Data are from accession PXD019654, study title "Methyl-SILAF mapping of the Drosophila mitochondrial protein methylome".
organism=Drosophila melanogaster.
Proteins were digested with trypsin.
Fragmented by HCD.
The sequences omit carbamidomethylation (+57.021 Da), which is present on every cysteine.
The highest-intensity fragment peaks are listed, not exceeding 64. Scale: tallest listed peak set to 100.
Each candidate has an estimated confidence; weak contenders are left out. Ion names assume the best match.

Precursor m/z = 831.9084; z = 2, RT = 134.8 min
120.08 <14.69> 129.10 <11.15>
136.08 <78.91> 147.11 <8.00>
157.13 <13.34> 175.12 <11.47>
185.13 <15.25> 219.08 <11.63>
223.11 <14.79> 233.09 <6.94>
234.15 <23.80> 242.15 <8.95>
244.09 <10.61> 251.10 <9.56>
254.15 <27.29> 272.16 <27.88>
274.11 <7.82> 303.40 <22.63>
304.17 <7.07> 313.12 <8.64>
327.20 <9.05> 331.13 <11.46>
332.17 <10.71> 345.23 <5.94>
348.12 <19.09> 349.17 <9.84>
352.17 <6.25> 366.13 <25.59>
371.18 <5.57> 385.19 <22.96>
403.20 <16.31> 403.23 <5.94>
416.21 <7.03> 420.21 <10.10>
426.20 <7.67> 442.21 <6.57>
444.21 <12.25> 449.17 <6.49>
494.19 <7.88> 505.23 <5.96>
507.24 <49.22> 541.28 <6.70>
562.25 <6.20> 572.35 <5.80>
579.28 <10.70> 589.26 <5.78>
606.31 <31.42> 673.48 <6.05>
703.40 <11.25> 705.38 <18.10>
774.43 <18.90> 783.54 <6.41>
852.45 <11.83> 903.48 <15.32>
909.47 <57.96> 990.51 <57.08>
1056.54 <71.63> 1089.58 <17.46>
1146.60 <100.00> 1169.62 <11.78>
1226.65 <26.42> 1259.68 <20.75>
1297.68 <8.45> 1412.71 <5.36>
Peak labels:
  120.08 imm(F)
  129.10 y1-H2O
  136.08 imm(Y)
  147.11 y1
  223.11 a2
  233.09 b2-H2O
  234.15 y2
  242.15 internal-AGL
  244.09 internal-DAG
  251.10 b2
  274.11 internal-SDA
  304.17 internal-GFV
  331.13 internal-SDAG
  348.12 b3-H2O
  349.17 y3
  352.17 internal-FGF
  366.13 b3
  403.23 internal-GFVV
  420.21 y4
  494.19 b5
  507.24 y5
  589.26 b6-H2O
  606.31 y6
  705.38 y7
  852.45 y8
  909.47 y9
  1056.54 y10
  1169.62 y11
  1226.65 y12
  1297.68 y13
  1412.71 y14
Assignment: YSDAGLFGFVVSADSK - very strong
Molecular formula: C76H111N17O25
Theoretical neutral mass: 1661.7937 Da
Protein: AT02348p (UQCR-C2, Q9VV75)
Residues: 319-334
Organism: Drosophila melanogaster
Termini: one end was not made by the enzyme
Order not shown by the fragments: Y1-S2